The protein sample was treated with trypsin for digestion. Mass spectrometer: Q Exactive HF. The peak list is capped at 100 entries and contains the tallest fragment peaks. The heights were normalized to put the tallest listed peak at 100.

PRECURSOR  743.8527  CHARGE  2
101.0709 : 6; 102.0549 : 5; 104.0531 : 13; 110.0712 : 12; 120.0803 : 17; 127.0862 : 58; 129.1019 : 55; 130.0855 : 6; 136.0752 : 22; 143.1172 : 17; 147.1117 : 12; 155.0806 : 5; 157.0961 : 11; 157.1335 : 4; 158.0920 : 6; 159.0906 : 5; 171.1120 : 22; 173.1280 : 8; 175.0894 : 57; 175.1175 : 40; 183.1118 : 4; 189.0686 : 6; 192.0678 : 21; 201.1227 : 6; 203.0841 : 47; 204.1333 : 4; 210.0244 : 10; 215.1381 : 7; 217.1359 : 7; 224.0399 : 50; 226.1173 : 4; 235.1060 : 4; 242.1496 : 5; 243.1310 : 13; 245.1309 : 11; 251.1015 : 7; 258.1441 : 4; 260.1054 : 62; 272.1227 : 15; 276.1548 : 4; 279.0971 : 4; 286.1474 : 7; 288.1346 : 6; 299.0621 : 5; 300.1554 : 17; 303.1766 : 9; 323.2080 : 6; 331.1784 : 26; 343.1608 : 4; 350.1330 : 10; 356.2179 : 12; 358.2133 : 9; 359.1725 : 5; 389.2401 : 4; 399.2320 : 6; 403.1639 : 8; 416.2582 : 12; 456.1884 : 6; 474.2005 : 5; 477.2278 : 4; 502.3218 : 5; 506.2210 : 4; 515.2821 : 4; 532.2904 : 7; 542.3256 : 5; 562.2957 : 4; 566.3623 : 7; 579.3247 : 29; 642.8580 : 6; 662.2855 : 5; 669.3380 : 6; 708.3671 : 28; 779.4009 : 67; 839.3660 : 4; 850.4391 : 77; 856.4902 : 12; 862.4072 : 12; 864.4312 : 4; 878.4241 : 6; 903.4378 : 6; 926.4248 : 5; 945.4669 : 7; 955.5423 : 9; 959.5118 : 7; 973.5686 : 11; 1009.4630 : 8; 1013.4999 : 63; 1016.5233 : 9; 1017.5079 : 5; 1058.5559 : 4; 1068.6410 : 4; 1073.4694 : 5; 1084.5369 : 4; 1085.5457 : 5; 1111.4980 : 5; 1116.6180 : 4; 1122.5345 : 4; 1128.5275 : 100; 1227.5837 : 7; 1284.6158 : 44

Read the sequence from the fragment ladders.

The neutral mass of the precursor (m/z 743.8527, 2+) is 1485.691 Da.

y ions, from the C-terminus, starting at water plus a proton (19.018):
y1 175.1175: +156.0997 = R
y2 303.1766: +128.0591 = Q
y3 416.2582: +113.0816 = L/I
y4 579.3247: +163.0665 = Y
y5 708.3671: +129.0424 = E
y6 779.4009: +71.0338 = A
y7 850.4391: +71.0382 = A
y8 1013.4999: +163.0608 = Y
y9 1128.5275: +115.0276 = D
y? 1284.6158: +156.0883 = possibly R, or G + V (order not shown)
What is left from the last y ion to MH+: 202.08 = possibly A + M, or C + V, or T + T (order not shown)

In the b series, reading runs from the N-terminus and begins at a proton (1.007):
b2 203.0841: +202.0768 = possibly A + M, or C + V, or D + S, or T + T (order not shown)
b3 260.1054: +57.0213 = G
b4 359.1725: +99.0671 = V
b5 474.2005: +115.0280 = D

Reading, N- to C-terminus: [202.0768]GVDYAAEYLQR (unresolved stretches are given as masses). I and L are not distinguished.

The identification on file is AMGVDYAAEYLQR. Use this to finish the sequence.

The gap of 202.0768 is AM, calculated 202.078.
The whole peptide comes to 1485.692 Da, against 1485.691 measured.

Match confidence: secure, 99%
Peak annotations: y9 = 1128.53 | y7 = 850.44 | y6 = 779.40 | y8 = 1013.50 | b3 = 260.11 | a2 = 175.09 | internal GV-CO = 129.10 | b2 = 203.08 | y11 = 1284.62 | y1 = 175.12 | y4 = 579.32 | y5 = 708.37 | a4 = 331.18 | Imm-Y = 136.08 | internal GVD = 272.12 | Imm-M = 104.05 | y3 = 416.26 | internal GV = 157.10 | internal DYA = 350.13 | y2 = 303.18 | internal MGVD = 403.16 | y2-NH3 = 286.15 | internal DY-CO = 251.10 | y1-NH3 = 158.09 | b5-H2O = 456.19 | y3-NH3 = 399.23 | internal MGV = 288.13 | Imm-Q = 101.07 | internal MG = 189.07 | b4 = 359.17 | Imm-E = 102.05 | y9-NH3 = 1111.50 | b5 = 474.20 | internal LQ = 242.15 | internal DY = 279.10 | internal YA = 235.11 | y4-NH3 = 562.30